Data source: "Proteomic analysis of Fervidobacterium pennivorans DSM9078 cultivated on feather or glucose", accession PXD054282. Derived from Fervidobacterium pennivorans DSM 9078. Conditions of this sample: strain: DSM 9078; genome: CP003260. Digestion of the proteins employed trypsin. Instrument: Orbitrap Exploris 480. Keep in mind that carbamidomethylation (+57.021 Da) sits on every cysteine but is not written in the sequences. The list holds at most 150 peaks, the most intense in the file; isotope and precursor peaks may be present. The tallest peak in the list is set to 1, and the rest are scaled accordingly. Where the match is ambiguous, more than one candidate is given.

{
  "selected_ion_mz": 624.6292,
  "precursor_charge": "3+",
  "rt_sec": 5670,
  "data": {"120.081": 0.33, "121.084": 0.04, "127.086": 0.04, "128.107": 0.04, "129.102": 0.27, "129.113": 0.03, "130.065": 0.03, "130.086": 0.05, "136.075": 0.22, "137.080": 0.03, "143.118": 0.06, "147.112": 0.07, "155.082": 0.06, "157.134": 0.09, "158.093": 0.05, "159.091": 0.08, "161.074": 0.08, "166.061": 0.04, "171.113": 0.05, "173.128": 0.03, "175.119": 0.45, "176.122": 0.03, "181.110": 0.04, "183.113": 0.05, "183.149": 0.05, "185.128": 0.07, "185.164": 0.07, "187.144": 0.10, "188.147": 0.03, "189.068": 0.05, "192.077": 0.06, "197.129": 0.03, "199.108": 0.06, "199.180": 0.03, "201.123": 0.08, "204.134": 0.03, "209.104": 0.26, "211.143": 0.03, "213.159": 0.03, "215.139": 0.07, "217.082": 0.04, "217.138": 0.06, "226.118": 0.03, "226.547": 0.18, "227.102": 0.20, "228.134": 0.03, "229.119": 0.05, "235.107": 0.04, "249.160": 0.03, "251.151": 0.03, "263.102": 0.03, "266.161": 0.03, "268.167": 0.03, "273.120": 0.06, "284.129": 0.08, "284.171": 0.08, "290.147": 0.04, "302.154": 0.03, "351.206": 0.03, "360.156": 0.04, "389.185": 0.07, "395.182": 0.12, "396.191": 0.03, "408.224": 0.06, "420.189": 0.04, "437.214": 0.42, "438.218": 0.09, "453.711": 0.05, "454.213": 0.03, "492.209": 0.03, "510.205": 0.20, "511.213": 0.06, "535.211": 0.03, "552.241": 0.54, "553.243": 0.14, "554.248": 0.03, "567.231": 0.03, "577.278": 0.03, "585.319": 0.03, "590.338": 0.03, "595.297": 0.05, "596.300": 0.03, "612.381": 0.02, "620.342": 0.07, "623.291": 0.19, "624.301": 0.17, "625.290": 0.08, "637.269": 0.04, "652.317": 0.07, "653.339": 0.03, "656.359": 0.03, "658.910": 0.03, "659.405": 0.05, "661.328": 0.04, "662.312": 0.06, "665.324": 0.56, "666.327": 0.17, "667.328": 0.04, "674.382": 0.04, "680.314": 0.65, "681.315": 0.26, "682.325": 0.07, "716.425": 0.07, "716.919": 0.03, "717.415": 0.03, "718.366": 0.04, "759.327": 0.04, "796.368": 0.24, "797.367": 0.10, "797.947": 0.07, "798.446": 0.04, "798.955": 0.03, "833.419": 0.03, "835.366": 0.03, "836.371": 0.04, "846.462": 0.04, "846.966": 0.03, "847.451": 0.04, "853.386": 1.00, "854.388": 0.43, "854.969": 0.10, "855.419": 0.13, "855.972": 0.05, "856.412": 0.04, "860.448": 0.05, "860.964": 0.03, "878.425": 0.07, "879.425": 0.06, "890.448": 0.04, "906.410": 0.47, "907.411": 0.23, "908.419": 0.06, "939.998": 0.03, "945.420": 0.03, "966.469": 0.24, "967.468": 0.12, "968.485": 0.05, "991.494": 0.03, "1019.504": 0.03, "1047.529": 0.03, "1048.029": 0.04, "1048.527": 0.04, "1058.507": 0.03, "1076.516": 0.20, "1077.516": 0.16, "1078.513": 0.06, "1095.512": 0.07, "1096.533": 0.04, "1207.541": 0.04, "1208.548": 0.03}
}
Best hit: AHWDLGPELGMLDFDR (0.99)
Formula: C84H122N22O25S; Error: -0.8 ppm; Bonds covered: 13 of 15; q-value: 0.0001; Protein match: Serine--tRNA ligase (serS, H9U9M1); Observed mass: 1870.866 Da; Order not shown by the fragments: A1-H2, L5-G6
Peaks accounted for:
  175.119 y1
  290.147 y2
  437.214 y3
  552.241 y4
  665.324 y5
  796.368 y6
  853.386 y7
  966.469 y8
  1095.512 y9
  209.104 b2
  395.182 b3
  510.205 b4
  680.314 b6
  389.185 b7 2+
  906.410 b8
  453.711 b8 2+
  1076.516 b10
  158.093 y1-NH3
  273.120 y2-NH3
  420.189 y3-NH3
  535.211 y4-NH3
  1058.507 b10-H2O
  181.110 a2
  652.317 a6
  1048.527 a10
  127.086 int(GP-CO)
  143.118 int(LG-CO)
  155.082 int(GP)
  161.074 int(GM-CO)
  171.113 int(LG)
  189.068 int(GM)
  199.108 int(PE-CO)
  201.123 int(DL-CO)
  227.102 int(PE)
  229.119 int(DL)
  235.107 int(DF-CO)
  263.102 int(DF)
  268.167 int(LGP)
  302.154 int(LGM)
  360.156 int(MLD)
  120.081 F immonium
  129.113 R immonium
  159.091 W immonium
  121.084 F immonium isotope
  176.122 y1 isotope
  438.218 y3 isotope
  454.213 b8 2+ isotope
  511.213 b4 isotope
  553.243 y4 isotope
  554.248 y4 2nd isotope
  666.327 y5 isotope
  667.328 y5 2nd isotope
  681.315 b6 isotope
  682.325 b6 2nd isotope
  797.367 y6 isotope
  854.388 y7 isotope
  907.411 b8 isotope
  908.419 b8 2nd isotope
  967.468 y8 isotope
  1077.516 b10 isotope
  1078.513 b10 2nd isotope